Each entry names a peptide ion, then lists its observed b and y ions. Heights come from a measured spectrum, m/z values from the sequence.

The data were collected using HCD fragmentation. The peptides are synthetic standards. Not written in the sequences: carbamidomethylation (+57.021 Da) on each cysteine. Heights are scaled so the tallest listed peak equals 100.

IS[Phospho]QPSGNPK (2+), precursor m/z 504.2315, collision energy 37
m/z:147.113 | rel:4 | ion:y(1)+
m/z:244.166 | rel:35 | ion:y(2)+
m/z:281.090 | rel:2 | ion:b(2)+
m/z:300.161 | rel:29 | ion:y(6)++
m/z:358.208 | rel:6 | ion:y(3)+
m/z:415.230 | rel:12 | ion:y(4)+
m/z:502.262 | rel:19 | ion:y(5)+
m/z:599.315 | rel:100 | ion:y(6)+
m/z:727.373 | rel:2 | ion:y(7)+
m/z:894.372 | rel:1 | ion:y(8)+

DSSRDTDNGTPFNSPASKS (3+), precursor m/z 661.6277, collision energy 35
m/z:106.050 | rel:14 | ion:y(1)+
m/z:203.066 | rel:17 | ion:b(2)+
m/z:234.145 | rel:25 | ion:y(2)+
m/z:321.177 | rel:24 | ion:y(3)+
m/z:389.154 | rel:3 | ion:b(7)++
m/z:392.214 | rel:5 | ion:y(4)+
m/z:419.209 | rel:3 | ion:y(8)++
m/z:446.199 | rel:35 | ion:b(4)+
m/z:467.735 | rel:90 | ion:y(9)++
m/z:474.686 | rel:33 | ion:b(9)++
m/z:489.267 | rel:77 | ion:y(5)+
m/z:518.259 | rel:3 | ion:y(10)++
m/z:525.210 | rel:7 | ion:b(10)++
m/z:561.226 | rel:10 | ion:b(5)+
m/z:576.299 | rel:32 | ion:y(6)+
m/z:690.342 | rel:43 | ion:y(7)+
m/z:777.301 | rel:53 | ion:b(7)+
m/z:837.410 | rel:28 | ion:y(8)+
m/z:891.344 | rel:22 | ion:b(8)+
m/z:934.463 | rel:100 | ion:y(9)+
m/z:948.365 | rel:49 | ion:b(9)+
m/z:1049.413 | rel:36 | ion:b(10)+

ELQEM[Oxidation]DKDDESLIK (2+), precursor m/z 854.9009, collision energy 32
m/z:147.113 | rel:100 | ion:y(1)+
m/z:243.134 | rel:17 | ion:b(2)+
m/z:260.197 | rel:87 | ion:y(2)+
m/z:371.193 | rel:26 | ion:b(3)+
m/z:373.281 | rel:16 | ion:y(3)+
m/z:460.313 | rel:36 | ion:y(4)+
m/z:474.256 | rel:3 | ion:y(8)++
m/z:500.235 | rel:16 | ion:b(4)+
m/z:531.769 | rel:3 | ion:y(9)++
m/z:560.727 | rel:3 | ion:b(9)++
m/z:589.356 | rel:38 | ion:y(5)+
m/z:605.287 | rel:16 | ion:y(10)++
m/z:625.248 | rel:10 | ion:b(10)++
m/z:647.271 | rel:4 | ion:b(5)+
m/z:668.764 | rel:16 | ion:b(11)++
m/z:669.808 | rel:17 | ion:y(11)++
m/z:704.383 | rel:25 | ion:y(6)+
m/z:733.838 | rel:29 | ion:y(12)++
m/z:762.297 | rel:6 | ion:b(6)+
m/z:790.380 | rel:20 | ion:y(13)++
m/z:819.409 | rel:34 | ion:y(7)+
m/z:890.392 | rel:4 | ion:b(7)+
m/z:947.504 | rel:36 | ion:y(8)+
m/z:1005.419 | rel:7 | ion:b(8)+
m/z:1062.531 | rel:38 | ion:y(9)+
m/z:1120.446 | rel:14 | ion:b(9)+
m/z:1209.567 | rel:22 | ion:y(10)+
m/z:1249.489 | rel:9 | ion:b(10)+
m/z:1336.521 | rel:22 | ion:b(11)+
m/z:1338.609 | rel:26 | ion:y(11)+
m/z:1449.605 | rel:23 | ion:b(12)+
m/z:1466.668 | rel:5 | ion:y(12)+
m/z:1562.689 | rel:6 | ion:b(13)+

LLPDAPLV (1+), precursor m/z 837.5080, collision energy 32
m/z:227.175 | rel:7 | ion:b(2)+
m/z:231.170 | rel:9 | ion:y(2)+
m/z:324.228 | rel:2 | ion:b(3)+
m/z:328.223 | rel:100 | ion:y(3)+
m/z:399.260 | rel:18 | ion:y(4)+
m/z:510.292 | rel:10 | ion:b(5)+
m/z:607.345 | rel:5 | ion:b(6)+
m/z:611.340 | rel:60 | ion:y(6)+
m/z:724.424 | rel:5 | ion:y(7)+

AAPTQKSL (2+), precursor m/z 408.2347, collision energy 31
m/z:132.102 | rel:13 | ion:y(1)+
m/z:143.081 | rel:22 | ion:b(2)+
m/z:219.134 | rel:13 | ion:y(2)+
m/z:240.134 | rel:17 | ion:b(3)+
m/z:337.198 | rel:100 | ion:y(6)++
m/z:347.229 | rel:26 | ion:y(3)+
m/z:475.287 | rel:14 | ion:y(4)+
m/z:576.335 | rel:37 | ion:y(5)+
m/z:673.388 | rel:19 | ion:y(6)+

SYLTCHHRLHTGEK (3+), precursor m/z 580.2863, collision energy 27
m/z:147.113 | rel:4 | ion:y(1)+
m/z:251.103 | rel:23 | ion:b(2)+
m/z:364.187 | rel:5 | ion:b(3)+
m/z:420.738 | rel:3 | ion:y(7)++
m/z:434.225 | rel:2 | ion:y(4)+
m/z:465.234 | rel:1 | ion:b(4)+
m/z:489.267 | rel:8 | ion:y(8)++
m/z:528.246 | rel:2 | ion:b(8)++
m/z:557.797 | rel:6 | ion:y(9)++
m/z:637.812 | rel:13 | ion:y(10)++
m/z:653.317 | rel:2 | ion:b(10)++
m/z:688.336 | rel:53 | ion:y(11)++
m/z:732.352 | rel:1 | ion:b(12)++
m/z:744.878 | rel:100 | ion:y(12)++
m/z:796.873 | rel:12 | ion:b(13)++
m/z:826.410 | rel:5 | ion:y(13)++
m/z:977.528 | rel:1 | ion:y(8)+

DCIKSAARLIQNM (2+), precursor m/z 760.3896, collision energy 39
m/z:150.058 | rel:6 | ion:y(1)+
m/z:264.101 | rel:9 | ion:y(2)+
m/z:276.065 | rel:100 | ion:b(2)+
m/z:389.149 | rel:4 | ion:b(3)+
m/z:392.160 | rel:3 | ion:y(3)+
m/z:451.729 | rel:6 | ion:b(8)++
m/z:508.271 | rel:2 | ion:b(9)++
m/z:566.319 | rel:2 | ion:y(10)++
m/z:604.276 | rel:4 | ion:b(5)+
m/z:628.843 | rel:2 | ion:b(11)++
m/z:774.429 | rel:5 | ion:y(6)+
m/z:845.466 | rel:11 | ion:y(7)+
m/z:902.451 | rel:5 | ion:b(8)+
m/z:916.503 | rel:21 | ion:y(8)+
m/z:1003.535 | rel:74 | ion:y(9)+
m/z:1015.535 | rel:3 | ion:b(9)+
m/z:1128.619 | rel:2 | ion:b(10)+
m/z:1131.630 | rel:45 | ion:y(10)+
m/z:1244.714 | rel:8 | ion:y(11)+
m/z:1256.678 | rel:2 | ion:b(11)+

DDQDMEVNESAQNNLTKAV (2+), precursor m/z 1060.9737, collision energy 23
m/z:231.061 | rel:6 | ion:b(2)+
m/z:317.218 | rel:54 | ion:y(3)+
m/z:359.120 | rel:20 | ion:b(3)+
m/z:418.266 | rel:58 | ion:y(4)+
m/z:474.147 | rel:62 | ion:b(4)+
m/z:531.350 | rel:20 | ion:y(5)+
m/z:605.187 | rel:40 | ion:b(5)+
m/z:645.393 | rel:25 | ion:y(6)+
m/z:734.230 | rel:100 | ion:b(6)+
m/z:759.436 | rel:40 | ion:y(7)+
m/z:824.404 | rel:6 | ion:y(15)++
m/z:833.298 | rel:88 | ion:b(7)+
m/z:881.917 | rel:3 | ion:y(16)++
m/z:887.495 | rel:35 | ion:y(8)+
m/z:945.947 | rel:22 | ion:y(17)++
m/z:947.341 | rel:15 | ion:b(8)+
m/z:958.532 | rel:35 | ion:y(9)+
m/z:966.916 | rel:8 | ion:b(17)++
m/z:1002.434 | rel:75 | ion:b(18)++
m/z:1003.460 | rel:5 | ion:y(18)++
m/z:1045.564 | rel:66 | ion:y(10)+
m/z:1076.384 | rel:49 | ion:b(9)+
m/z:1163.416 | rel:11 | ion:b(10)+
m/z:1174.606 | rel:35 | ion:y(11)+
m/z:1234.453 | rel:5 | ion:b(11)+
m/z:1288.649 | rel:91 | ion:y(12)+
m/z:1362.511 | rel:6 | ion:b(12)+
m/z:1387.718 | rel:37 | ion:y(13)+
m/z:1516.760 | rel:11 | ion:y(14)+

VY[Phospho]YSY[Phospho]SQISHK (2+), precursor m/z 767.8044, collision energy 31
m/z:147.113 | rel:16 | ion:y(1)+
m/z:284.172 | rel:8 | ion:y(2)+
m/z:343.105 | rel:100 | ion:b(2)+
m/z:371.204 | rel:24 | ion:y(3)+
m/z:484.288 | rel:6 | ion:y(4)+
m/z:506.169 | rel:24 | ion:b(3)+
m/z:596.755 | rel:18 | ion:y(9)++
m/z:699.378 | rel:30 | ion:y(6)+
m/z:718.270 | rel:16 | ion:y(10)++
m/z:942.408 | rel:16 | ion:y(7)+
m/z:1029.440 | rel:44 | ion:y(8)+
m/z:1192.503 | rel:64 | ion:y(9)+

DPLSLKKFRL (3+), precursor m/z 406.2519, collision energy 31
m/z:213.087 | rel:13 | ion:b(2)+
m/z:282.187 | rel:7 | ion:y(4)++
m/z:288.203 | rel:4 | ion:y(2)+
m/z:326.171 | rel:2 | ion:b(3)+
m/z:346.234 | rel:17 | ion:y(5)++
m/z:402.776 | rel:15 | ion:y(6)++
m/z:413.203 | rel:1 | ion:b(4)+
m/z:435.271 | rel:41 | ion:y(3)+
m/z:446.292 | rel:100 | ion:y(7)++
m/z:465.276 | rel:2 | ion:b(8)++
m/z:502.834 | rel:93 | ion:y(8)++
m/z:543.327 | rel:3 | ion:b(9)++
m/z:551.361 | rel:31 | ion:y(9)++
m/z:563.366 | rel:42 | ion:y(4)+
m/z:691.461 | rel:18 | ion:y(5)+
m/z:804.545 | rel:5 | ion:y(6)+
m/z:891.577 | rel:7 | ion:y(7)+

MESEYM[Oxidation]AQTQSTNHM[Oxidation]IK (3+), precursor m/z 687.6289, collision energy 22
m/z:261.090 | rel:36 | ion:b(2)+
m/z:348.122 | rel:4 | ion:b(3)+
m/z:477.165 | rel:2 | ion:b(4)+
m/z:637.812 | rel:4 | ion:y(11)++
m/z:711.329 | rel:9 | ion:y(12)++
m/z:792.861 | rel:19 | ion:y(13)++
m/z:846.414 | rel:2 | ion:y(7)+
m/z:857.382 | rel:9 | ion:y(14)++
m/z:900.898 | rel:100 | ion:y(15)++
m/z:965.419 | rel:21 | ion:y(16)++

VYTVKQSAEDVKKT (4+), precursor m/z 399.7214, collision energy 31
m/z:120.066 | rel:99 | ion:y(1)+
m/z:238.166 | rel:100 | ion:y(4)++
m/z:248.160 | rel:79 | ion:y(2)+
m/z:263.139 | rel:30 | ion:b(2)+
m/z:295.679 | rel:26 | ion:y(5)++
m/z:360.208 | rel:7 | ion:b(6)++
m/z:364.187 | rel:8 | ion:b(3)+
m/z:376.255 | rel:69 | ion:y(3)+
m/z:378.544 | rel:18 | ion:y(10)+++
m/z:395.719 | rel:18 | ion:y(7)++
m/z:411.566 | rel:12 | ion:y(11)+++
m/z:439.243 | rel:30 | ion:b(8)++
m/z:445.249 | rel:50 | ion:y(12)+++
m/z:475.324 | rel:36 | ion:y(4)+
m/z:499.603 | rel:46 | ion:y(13)+++
m/z:503.264 | rel:20 | ion:y(9)++
m/z:503.764 | rel:7 | ion:b(9)++
m/z:567.312 | rel:98 | ion:y(10)++
m/z:590.351 | rel:43 | ion:y(5)+
m/z:591.350 | rel:16 | ion:b(5)+
m/z:616.846 | rel:68 | ion:y(11)++
m/z:667.370 | rel:34 | ion:y(12)++
m/z:719.393 | rel:34 | ion:y(6)+
m/z:790.430 | rel:11 | ion:y(7)+
m/z:877.463 | rel:26 | ion:y(8)+
m/z:1005.521 | rel:13 | ion:y(9)+
m/z:1006.520 | rel:9 | ion:b(9)+

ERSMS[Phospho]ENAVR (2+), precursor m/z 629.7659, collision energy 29
m/z:175.119 | rel:100 | ion:y(1)+
m/z:274.187 | rel:16 | ion:y(2)+
m/z:286.151 | rel:32 | ion:b(2)+
m/z:345.224 | rel:18 | ion:y(3)+
m/z:373.183 | rel:6 | ion:b(3)+
m/z:459.267 | rel:44 | ion:y(4)+
m/z:504.223 | rel:20 | ion:b(4)+
m/z:565.245 | rel:44 | ion:y(9)++
m/z:588.310 | rel:78 | ion:y(5)+
m/z:755.308 | rel:11 | ion:y(6)+
m/z:800.264 | rel:7 | ion:b(6)+
m/z:973.381 | rel:17 | ion:y(8)+
m/z:985.344 | rel:14 | ion:b(8)+
m/z:1084.413 | rel:25 | ion:b(9)+